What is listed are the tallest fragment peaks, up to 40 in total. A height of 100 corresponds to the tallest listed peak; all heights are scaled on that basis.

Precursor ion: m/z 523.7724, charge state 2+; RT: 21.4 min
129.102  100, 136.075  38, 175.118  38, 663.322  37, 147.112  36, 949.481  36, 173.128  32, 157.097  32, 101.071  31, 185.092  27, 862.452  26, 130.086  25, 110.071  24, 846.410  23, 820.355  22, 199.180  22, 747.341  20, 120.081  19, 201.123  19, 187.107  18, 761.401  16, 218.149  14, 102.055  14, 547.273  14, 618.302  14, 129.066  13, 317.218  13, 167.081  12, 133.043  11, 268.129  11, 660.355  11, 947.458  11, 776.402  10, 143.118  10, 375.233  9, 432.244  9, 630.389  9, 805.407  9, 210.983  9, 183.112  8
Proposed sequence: PSTTIDDVAK, probability 99%
Modifications: none
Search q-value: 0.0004
Residues whose order the peaks leave open: none
Labelled peaks:
y1-H2O: 129.102
y1: 147.112
y9: 949.481
a2: 157.097
b2: 185.092
y8: 862.452
y1-NH3: 130.086
y2-NH3: 201.123
y7: 761.401
y2: 218.149
y5: 547.273
y3: 317.218
b2-H2O: 167.081
b3-H2O: 268.129
y6: 660.355
y4: 432.244

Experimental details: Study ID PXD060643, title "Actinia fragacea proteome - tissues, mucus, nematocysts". Taxonomy: Actinia fragacea. Sample conditions: material: nematocysts; extract: SDT buffer protein extract, trypsin digest. Enzyme used for proteolysis: trypsin. Run on Q Exactive HF.